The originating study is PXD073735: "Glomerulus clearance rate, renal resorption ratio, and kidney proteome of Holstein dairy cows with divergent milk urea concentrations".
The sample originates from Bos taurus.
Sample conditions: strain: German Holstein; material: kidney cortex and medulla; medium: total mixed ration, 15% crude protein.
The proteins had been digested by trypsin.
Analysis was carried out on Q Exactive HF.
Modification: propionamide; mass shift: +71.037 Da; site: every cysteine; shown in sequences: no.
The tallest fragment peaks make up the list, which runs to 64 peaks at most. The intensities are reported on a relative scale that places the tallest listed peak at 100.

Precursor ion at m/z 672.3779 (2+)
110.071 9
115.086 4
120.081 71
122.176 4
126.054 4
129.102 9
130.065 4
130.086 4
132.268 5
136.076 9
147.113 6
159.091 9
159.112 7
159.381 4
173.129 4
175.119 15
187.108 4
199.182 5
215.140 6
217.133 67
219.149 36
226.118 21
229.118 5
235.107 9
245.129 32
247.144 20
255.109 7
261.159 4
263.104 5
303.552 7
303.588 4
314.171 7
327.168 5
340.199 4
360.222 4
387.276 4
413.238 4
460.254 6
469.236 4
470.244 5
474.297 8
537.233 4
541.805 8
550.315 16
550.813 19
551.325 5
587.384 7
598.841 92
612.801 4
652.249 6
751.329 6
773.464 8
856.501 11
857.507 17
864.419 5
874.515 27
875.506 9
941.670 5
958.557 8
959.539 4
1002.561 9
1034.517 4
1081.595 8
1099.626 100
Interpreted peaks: y1 +R at 175.119 | y3 +VL at 387.276 | y4 +S at 474.297 | y5 +L at 587.384 | y6 +W at 773.464 | y7 +T at 874.515 | y8 +Q at 1002.561 | y9 +P at 1099.626 | y9++ at 550.315 | y10++ +P at 598.841 | b2 +FP at 245.129 | b4 +PQ at 470.244 | y7-H2O at 856.501 | y9-H2O at 1081.595 | y9-NH3++ at 541.805 | a2 at 217.133 | internal-SV-CO at 159.112 | internal-SV at 187.108 | internal-PQ at 226.118 | internal-PQT at 327.168 | immonium F at 120.081 | immonium W at 159.091 | y9++ isotope at 550.813
Possible peptides:
1) FPPQTWLSVLR [0.99]
Chemical formula: C65H98N16O15
Theoretical neutral mass: 1342.7398 Da
Source protein: Phosphopantothenate--cysteine ligase (PPCS, A0A3S5ZP75)
Position in protein: 96-106
Measured neutral mass: 1342.741 Da